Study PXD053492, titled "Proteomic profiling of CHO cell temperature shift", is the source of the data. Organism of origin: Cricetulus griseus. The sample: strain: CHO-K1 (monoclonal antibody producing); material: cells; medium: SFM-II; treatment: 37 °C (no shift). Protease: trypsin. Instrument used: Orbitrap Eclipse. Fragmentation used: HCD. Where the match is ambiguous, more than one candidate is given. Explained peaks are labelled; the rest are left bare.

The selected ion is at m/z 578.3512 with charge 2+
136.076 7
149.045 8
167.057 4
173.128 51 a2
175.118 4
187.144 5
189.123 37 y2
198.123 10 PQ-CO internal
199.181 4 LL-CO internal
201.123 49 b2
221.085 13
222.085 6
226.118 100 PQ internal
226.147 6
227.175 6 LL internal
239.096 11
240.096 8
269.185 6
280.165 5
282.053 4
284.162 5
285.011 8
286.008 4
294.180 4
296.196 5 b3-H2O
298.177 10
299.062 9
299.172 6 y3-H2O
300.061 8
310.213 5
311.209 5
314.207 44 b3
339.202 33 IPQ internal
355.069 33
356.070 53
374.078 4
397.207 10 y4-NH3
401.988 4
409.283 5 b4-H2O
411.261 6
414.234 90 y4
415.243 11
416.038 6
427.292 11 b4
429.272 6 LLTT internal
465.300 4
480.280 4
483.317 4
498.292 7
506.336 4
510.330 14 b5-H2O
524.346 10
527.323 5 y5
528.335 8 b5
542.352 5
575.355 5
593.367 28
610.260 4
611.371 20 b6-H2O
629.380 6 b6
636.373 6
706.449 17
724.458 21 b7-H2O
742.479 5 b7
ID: SLLLTTIPQIG
Estimated confidence: 99%
Molecular formula: C53H94N12O16; Calculated mass: 1154.6911 Da; Matched intensity: 61%; Backbone bonds with an ion: 7 of 10; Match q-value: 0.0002; Protein: S-methyl-5'-thioadenosine phosphorylase (MTAP, G3I0I7); Position in protein: 236-246; Neutral mass: 1154.688 Da; Termini: one end was not made by the enzyme; Residues the ladder does not order: S1-L2, P8-Q9, I10-G11